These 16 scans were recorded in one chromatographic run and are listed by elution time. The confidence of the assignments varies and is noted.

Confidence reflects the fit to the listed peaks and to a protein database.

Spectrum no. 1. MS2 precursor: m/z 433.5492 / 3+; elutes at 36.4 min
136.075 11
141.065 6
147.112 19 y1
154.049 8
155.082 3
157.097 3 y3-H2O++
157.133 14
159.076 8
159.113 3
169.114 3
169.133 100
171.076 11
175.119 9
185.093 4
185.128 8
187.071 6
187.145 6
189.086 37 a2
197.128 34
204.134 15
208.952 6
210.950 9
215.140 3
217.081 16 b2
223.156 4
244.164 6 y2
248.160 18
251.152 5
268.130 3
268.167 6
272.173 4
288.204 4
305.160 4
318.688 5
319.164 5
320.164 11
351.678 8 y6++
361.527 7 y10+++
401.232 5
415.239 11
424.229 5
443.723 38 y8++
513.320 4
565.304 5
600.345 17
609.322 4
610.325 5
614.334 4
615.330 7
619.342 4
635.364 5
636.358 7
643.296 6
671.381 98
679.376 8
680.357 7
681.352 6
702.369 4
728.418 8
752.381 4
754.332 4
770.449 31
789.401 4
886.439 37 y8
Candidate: SEPVPSHSFSPK
How sure: 0.99

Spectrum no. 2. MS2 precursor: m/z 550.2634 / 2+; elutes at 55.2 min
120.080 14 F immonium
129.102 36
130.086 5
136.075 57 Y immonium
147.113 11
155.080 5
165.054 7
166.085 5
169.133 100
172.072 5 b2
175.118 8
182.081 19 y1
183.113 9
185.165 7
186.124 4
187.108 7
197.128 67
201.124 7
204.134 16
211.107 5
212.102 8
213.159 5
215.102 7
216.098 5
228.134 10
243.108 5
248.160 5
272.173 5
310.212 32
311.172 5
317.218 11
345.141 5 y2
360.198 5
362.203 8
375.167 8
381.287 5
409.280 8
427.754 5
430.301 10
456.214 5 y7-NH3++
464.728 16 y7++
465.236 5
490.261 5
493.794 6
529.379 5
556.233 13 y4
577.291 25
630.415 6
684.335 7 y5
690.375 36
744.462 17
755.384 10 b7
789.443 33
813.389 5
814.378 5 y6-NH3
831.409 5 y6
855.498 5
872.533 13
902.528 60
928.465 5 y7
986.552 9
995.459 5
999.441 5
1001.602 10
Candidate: NGPFKPNYY
How sure: 0.90

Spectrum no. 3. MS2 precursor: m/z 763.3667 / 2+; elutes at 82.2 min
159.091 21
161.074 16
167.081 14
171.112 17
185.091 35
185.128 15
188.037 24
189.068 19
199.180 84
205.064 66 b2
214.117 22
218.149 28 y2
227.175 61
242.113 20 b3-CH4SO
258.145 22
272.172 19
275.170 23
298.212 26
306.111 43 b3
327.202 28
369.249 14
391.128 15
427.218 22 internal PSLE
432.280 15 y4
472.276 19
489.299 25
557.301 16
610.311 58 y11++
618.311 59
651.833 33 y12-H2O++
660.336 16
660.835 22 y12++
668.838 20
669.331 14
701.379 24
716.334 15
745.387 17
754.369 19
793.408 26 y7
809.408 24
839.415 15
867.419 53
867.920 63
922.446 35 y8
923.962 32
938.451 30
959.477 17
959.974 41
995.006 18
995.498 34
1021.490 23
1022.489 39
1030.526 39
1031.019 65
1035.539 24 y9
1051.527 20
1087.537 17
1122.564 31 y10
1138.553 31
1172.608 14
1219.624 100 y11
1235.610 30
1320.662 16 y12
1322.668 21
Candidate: GM(ox)TPSLETEMTLAK picked at isotope +1
How sure: 0.99

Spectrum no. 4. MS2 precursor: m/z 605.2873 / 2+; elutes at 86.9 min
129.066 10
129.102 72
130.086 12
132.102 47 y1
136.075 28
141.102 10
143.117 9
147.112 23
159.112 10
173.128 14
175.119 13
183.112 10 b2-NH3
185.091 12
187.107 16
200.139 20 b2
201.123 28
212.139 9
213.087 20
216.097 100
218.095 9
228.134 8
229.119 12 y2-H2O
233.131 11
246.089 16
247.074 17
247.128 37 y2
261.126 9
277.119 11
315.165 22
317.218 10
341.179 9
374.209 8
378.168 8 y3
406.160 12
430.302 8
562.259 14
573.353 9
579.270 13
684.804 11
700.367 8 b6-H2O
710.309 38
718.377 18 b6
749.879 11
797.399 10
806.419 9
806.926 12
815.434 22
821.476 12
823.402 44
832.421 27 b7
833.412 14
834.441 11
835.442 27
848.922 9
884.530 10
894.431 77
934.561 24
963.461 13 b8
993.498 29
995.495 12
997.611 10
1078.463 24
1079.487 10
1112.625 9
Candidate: AKFEELNMDL
How sure: 0.90

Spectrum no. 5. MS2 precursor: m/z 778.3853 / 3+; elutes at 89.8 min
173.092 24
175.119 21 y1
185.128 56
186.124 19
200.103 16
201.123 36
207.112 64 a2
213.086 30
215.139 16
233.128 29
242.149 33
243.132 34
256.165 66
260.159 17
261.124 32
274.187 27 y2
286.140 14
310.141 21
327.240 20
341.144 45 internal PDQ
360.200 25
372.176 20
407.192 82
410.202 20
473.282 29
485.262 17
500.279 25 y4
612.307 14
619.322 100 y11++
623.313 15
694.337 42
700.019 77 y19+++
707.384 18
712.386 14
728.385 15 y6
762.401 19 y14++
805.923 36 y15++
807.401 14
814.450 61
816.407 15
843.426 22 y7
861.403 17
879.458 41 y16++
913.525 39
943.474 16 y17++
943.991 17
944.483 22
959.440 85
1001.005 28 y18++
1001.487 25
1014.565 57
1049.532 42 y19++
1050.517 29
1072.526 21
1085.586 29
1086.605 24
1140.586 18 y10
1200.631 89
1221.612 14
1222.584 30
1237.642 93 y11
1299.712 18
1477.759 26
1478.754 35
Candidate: SFPDQFSTGKPPSLDEVPEVR picked at isotope +1
How sure: 0.99

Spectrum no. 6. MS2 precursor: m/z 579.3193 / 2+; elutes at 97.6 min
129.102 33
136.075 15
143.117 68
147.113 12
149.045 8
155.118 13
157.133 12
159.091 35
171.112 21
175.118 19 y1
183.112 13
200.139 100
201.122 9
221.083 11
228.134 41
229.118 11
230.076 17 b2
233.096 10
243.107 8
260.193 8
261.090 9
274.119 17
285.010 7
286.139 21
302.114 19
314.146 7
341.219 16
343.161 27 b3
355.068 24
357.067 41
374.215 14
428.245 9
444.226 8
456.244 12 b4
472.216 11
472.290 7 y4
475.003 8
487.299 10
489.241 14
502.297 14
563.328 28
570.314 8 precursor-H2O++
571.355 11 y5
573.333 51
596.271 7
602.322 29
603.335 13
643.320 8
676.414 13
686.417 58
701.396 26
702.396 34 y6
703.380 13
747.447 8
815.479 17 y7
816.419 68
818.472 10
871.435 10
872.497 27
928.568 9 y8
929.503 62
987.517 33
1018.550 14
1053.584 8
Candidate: NDLLMVLSPR
How sure: 0.90
Likely co-fragmented peptide: NLLDVIDQAR [z=2] - b2 = 228.134, b3 = 341.219, y3 = 374.215, y4 = 489.241, y5 = 602.322, y6 = 701.396, y7 = 816.419, y8 = 929.503

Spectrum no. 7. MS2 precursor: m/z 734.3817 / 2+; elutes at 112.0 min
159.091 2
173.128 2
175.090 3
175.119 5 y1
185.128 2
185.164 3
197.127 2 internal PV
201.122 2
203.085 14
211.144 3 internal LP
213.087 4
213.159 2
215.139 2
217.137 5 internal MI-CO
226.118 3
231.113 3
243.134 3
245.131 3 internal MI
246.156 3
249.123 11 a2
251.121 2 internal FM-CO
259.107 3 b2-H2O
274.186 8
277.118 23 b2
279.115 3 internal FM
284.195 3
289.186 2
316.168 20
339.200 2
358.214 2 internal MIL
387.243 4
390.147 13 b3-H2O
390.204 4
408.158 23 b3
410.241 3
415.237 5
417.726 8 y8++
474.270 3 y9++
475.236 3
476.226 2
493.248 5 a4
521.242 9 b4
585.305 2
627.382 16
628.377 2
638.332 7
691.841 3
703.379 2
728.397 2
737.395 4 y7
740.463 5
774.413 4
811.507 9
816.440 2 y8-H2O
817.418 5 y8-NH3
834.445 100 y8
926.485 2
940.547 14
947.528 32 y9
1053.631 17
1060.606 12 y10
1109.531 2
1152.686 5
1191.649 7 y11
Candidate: EFMILPVGASTFR
How sure: 0.99

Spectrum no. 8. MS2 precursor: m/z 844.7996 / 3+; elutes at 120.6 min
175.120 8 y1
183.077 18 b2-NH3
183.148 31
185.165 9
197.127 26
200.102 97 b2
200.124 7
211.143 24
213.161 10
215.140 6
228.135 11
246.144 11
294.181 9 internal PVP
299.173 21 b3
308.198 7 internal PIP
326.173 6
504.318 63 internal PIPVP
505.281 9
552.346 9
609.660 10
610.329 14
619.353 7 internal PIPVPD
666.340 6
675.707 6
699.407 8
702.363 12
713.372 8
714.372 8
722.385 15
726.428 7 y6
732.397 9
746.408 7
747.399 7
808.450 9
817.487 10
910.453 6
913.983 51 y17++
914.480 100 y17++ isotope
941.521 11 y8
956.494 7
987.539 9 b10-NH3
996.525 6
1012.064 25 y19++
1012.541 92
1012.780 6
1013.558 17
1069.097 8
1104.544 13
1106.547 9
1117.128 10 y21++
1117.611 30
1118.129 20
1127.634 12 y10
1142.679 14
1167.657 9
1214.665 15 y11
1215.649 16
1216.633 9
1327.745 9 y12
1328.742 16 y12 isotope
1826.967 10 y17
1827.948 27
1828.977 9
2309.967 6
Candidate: AQVPIPVPDSSILSSVSQHLSTLR picked at isotope +1
How sure: 0.85

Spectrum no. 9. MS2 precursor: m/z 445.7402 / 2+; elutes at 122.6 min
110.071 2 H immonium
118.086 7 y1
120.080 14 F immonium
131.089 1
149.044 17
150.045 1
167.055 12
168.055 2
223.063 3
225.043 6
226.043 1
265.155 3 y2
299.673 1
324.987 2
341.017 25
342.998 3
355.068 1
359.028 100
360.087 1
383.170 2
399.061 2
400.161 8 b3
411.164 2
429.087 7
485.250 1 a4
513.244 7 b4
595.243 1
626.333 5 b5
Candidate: DFHILFV
How sure: 0.95

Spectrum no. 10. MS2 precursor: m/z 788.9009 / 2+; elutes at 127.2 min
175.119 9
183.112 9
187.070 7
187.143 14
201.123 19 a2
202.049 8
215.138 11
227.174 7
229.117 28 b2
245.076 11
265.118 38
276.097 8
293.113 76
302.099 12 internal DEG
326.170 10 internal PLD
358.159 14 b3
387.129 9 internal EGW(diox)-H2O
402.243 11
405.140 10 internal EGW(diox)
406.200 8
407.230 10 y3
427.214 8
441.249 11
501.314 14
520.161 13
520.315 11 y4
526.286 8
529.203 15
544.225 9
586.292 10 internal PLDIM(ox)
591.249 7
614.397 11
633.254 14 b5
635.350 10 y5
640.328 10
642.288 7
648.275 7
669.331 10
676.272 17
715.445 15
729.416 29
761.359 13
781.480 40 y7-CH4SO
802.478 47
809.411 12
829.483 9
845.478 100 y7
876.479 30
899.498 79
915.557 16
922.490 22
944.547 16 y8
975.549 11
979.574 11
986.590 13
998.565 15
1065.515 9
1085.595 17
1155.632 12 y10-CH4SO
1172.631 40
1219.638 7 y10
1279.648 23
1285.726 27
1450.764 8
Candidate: LDEGW(diox)VPLDIM(ox)IK
How sure: 0.90

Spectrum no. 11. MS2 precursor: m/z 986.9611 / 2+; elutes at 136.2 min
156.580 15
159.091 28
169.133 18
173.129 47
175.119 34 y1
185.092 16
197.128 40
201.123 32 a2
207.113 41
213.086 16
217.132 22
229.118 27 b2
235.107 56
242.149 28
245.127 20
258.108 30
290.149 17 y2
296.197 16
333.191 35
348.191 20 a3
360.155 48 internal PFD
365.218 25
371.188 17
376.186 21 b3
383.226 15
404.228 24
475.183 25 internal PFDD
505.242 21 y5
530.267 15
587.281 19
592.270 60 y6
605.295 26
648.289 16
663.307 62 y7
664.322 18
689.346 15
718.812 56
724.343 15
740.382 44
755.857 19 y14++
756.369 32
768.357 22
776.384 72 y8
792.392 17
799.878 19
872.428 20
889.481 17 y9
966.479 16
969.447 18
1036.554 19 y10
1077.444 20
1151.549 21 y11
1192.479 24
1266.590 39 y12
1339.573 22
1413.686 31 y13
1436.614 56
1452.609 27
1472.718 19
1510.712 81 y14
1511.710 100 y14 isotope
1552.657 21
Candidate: LDFSPFDDFLLASGSADR
How sure: 0.99

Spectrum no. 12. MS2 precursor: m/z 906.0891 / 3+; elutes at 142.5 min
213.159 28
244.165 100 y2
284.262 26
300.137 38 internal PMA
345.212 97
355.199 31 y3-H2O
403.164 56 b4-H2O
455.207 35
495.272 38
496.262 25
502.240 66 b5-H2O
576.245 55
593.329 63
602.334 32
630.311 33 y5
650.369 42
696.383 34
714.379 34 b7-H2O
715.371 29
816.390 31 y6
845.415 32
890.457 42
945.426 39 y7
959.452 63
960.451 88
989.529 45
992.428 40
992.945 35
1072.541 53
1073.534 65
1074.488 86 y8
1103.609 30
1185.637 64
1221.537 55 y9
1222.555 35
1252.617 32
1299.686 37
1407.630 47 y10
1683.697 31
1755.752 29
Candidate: STMTVLVPMAFEWFEEWQEEPK picked at isotope +2
How sure: 0.90

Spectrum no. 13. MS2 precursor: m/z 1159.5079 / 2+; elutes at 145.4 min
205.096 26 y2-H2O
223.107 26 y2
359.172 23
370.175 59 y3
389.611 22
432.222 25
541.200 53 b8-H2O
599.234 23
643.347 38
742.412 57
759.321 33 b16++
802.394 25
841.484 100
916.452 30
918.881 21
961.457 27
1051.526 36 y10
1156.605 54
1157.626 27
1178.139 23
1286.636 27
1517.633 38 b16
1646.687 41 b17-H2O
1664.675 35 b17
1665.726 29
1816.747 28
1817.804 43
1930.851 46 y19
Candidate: EGSGGGGGMDDIFSHIFGGGLFGF
How sure: 0.90

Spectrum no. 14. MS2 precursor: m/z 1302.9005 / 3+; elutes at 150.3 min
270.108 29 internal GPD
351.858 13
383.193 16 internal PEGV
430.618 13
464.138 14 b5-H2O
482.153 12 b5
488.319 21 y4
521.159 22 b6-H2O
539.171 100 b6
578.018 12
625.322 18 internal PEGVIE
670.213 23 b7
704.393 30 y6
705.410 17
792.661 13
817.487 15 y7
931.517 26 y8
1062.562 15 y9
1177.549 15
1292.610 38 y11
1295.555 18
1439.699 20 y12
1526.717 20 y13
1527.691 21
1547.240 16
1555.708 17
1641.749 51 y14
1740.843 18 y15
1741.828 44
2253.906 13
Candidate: DN(-nh3)GPDGMEPEGVIESNWNEIVDSFDDMNLSESLLR
How sure: 0.35

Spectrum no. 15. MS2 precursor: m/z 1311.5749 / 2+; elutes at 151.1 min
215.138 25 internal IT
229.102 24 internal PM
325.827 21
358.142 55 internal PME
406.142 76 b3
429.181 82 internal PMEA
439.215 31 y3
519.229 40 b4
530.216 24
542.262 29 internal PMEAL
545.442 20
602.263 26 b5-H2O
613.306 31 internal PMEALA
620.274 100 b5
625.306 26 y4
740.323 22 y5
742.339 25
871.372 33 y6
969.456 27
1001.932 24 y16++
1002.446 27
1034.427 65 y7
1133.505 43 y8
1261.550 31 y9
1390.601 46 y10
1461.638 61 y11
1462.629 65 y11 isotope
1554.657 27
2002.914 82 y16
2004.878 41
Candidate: C(pyrocam)VYITPMEALAEQVYMDWYEK
How sure: 0.70

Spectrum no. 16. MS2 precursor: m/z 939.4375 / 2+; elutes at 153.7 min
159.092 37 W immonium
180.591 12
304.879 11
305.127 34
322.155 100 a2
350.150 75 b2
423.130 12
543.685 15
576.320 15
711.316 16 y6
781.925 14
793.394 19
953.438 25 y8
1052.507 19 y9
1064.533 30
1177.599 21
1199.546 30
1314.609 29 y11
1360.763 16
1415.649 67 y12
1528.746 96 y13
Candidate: WYITDFVELLGELEE + a sodium ion in place of a proton (+21.982 Da) (site open)
How sure: 0.40

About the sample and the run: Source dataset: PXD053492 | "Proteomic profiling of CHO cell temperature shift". Species: Cricetulus griseus. Sample details: strain: CHO-K1 (monoclonal antibody producing); material: cells; medium: SFM-II; treatment: temperature shift to 31 °C. The protease here was trypsin. Acquisition: HCD on Orbitrap Eclipse.